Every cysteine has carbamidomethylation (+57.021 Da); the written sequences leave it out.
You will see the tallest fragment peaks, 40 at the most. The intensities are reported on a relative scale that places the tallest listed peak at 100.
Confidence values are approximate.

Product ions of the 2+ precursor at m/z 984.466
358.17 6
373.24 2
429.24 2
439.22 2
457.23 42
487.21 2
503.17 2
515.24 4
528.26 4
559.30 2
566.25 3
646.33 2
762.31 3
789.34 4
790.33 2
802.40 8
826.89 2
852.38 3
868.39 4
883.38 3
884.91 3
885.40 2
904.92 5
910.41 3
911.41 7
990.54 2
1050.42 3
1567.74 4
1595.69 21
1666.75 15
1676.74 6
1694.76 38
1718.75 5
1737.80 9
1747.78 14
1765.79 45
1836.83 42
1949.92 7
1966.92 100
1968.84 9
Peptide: DNKVPTFGYDANSDAVAAI
Confidence in the match: 99%
Modifications: none | Monoisotopic mass: 1966.9272 Da | Share of listed intensity explained: 59% | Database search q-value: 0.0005 | Measured neutral mass: 1966.917 Da | Residues the ladder does not order: D1-K3, P5-F7, G8-N12, D14-A15
Fragment matches: 1765.79 [b17] | 1836.83 [b18] | 457.23 [b4] | 1694.76 [b16] | 1595.69 [b15] | 1666.75 [a16] | 1747.78 [b17-H2O] | 1737.80 [a17] | 802.40 [b7] | 358.17 [b3] | 1676.74 [b16-H2O] | 789.34 [b15-H2O^2] | 910.41 [b18-NH3^2] | 429.24 [a4] | 646.33 [y7] | 439.22 [b4-H2O] | 559.30 [y6] | 373.24 [y4]

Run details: The proteins had been digested by trypsin.